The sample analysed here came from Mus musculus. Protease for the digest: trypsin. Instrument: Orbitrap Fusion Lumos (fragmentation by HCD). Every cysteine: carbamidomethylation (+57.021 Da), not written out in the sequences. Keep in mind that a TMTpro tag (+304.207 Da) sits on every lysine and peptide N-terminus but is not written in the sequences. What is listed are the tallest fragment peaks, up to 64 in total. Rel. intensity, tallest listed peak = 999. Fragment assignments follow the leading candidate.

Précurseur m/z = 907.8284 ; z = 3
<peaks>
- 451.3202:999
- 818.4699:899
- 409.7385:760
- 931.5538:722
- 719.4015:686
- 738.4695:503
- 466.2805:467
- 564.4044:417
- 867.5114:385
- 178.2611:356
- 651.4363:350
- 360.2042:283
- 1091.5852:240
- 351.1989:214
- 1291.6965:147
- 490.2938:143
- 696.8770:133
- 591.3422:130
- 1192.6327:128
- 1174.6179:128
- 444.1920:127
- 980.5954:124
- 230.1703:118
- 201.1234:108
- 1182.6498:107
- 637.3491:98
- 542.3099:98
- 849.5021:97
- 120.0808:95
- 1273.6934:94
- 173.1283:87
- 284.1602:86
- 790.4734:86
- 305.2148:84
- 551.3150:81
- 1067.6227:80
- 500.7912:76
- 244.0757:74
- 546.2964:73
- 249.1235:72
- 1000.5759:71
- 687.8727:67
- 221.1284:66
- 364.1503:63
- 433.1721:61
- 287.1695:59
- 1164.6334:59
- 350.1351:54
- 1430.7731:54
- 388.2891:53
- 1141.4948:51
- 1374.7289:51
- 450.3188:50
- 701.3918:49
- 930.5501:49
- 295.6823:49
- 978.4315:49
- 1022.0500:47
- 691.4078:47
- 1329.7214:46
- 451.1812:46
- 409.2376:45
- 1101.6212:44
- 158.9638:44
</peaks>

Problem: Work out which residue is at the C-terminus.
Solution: Lysine, written K.

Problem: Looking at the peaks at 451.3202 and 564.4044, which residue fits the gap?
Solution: They sit 113.0842 apart, and that matches leucine or isoleucine (L/I) (residue mass 113.0841).

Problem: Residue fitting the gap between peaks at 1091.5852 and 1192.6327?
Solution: They sit 101.0475 apart, and that matches threonine (T) (residue mass 101.0477).

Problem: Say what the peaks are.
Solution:
m/z 120.08: immonium F
m/z 173.13: int. TV-CO
m/z 201.12: int. TV
m/z 221.13: int. TF-CO
m/z 249.12: int. TF
m/z 305.21: tag ion
m/z 350.14: int. FDS
m/z 364.15: int. TFD
m/z 451.18: int. TFDS
m/z 451.32: y1
m/z 490.29: b2
m/z 564.40: y2
m/z 591.34: b3
m/z 651.44: y3
m/z 691.41: a4
m/z 701.39: b4-H2O
m/z 719.40: b4
m/z 738.47: y4
m/z 790.47: a5
m/z 818.47: b5
m/z 849.50: y5-H2O
m/z 867.51: y5
m/z 931.55: b6
m/z 980.60: y6
m/z 1067.62: y7
m/z 1091.59: b7
m/z 1164.63: y8-H2O
m/z 1174.62: b8-H2O
m/z 1182.65: y8
m/z 1192.63: b8
m/z 1273.69: b9-H2O
m/z 1291.70: b9
m/z 1329.72: y9
m/z 1374.73: b10-H2O
m/z 1430.77: y10

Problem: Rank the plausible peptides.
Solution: GQTQVLCTVTFDSLESSIK (0.99)

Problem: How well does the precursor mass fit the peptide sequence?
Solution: We calculate m/z 907.8257, so the error is +3.0 ppm.

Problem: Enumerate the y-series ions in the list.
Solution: y1, y2, y3, y4, y5, y6, y7, y8, y9 and y10.